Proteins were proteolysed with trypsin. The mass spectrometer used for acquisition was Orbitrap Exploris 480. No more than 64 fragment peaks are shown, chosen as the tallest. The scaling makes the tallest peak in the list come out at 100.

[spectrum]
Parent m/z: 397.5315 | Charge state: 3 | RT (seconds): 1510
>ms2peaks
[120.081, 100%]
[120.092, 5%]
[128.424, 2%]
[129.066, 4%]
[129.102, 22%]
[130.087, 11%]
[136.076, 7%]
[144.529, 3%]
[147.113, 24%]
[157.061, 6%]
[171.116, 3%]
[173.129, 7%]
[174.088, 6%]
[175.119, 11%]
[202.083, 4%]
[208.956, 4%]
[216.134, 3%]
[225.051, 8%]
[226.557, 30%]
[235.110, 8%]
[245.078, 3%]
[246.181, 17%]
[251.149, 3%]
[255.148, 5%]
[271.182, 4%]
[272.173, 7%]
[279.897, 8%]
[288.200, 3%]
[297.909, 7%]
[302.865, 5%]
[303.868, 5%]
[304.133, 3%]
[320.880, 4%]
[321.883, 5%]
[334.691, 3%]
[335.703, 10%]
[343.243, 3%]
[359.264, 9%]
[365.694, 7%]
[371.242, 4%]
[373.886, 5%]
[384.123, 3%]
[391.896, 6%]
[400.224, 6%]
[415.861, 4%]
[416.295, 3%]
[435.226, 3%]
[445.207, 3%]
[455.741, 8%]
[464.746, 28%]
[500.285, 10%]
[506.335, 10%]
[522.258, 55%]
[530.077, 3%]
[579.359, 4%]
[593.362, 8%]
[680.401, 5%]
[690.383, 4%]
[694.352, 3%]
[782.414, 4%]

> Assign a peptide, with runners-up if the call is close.
FDEEERIPR, probability 0.99

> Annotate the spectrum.
immonium F (120.08), y1 (175.12), a2 (235.11), internal DE (245.08), y2-NH3 (255.15), y4(2+) (271.18), y2 (272.17), y5(2+) (335.70), y6(2+) (400.22), y7-H2O(2+) (455.74), y7(2+) (464.75), y8(2+) (522.26), y6-NH3 (782.41)
Likely also present: NSSFIVK (2+), giving y1 (147.11), b2 (202.08), y2 (246.18), y3 (359.26), y4 (506.34), y5 (593.36), y6 (680.40)